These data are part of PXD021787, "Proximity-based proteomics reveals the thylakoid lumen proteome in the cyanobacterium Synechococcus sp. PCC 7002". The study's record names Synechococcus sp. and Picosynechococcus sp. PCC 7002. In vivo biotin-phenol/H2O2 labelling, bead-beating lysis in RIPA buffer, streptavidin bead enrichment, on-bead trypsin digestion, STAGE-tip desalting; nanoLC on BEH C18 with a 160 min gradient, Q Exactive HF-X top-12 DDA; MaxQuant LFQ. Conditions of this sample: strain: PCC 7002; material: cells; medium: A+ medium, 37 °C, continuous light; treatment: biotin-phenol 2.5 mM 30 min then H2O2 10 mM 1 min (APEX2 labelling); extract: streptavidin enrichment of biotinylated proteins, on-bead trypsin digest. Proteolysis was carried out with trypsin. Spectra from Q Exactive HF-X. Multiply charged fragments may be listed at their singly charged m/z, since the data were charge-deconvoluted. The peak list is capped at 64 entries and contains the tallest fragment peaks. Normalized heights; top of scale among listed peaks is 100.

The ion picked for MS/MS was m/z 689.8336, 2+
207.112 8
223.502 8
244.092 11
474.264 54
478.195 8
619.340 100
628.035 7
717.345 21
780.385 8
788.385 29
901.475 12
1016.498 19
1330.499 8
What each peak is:
207.112  a2
244.092  int(QD)
474.264  y4
478.195  b4
717.345  y6
788.385  y7
901.475  y8
1016.498  y9
Peptide: FSQDLAQDPTTR
Est. probability: 90%
Modifications: none; Molecular formula: C58H91N17O22; Calculated monoisotopic mass: 1377.6525 Da; Mass error: +0.1 ppm; Explained intensity: 55%; Backbone bonds with an ion: 5 of 11; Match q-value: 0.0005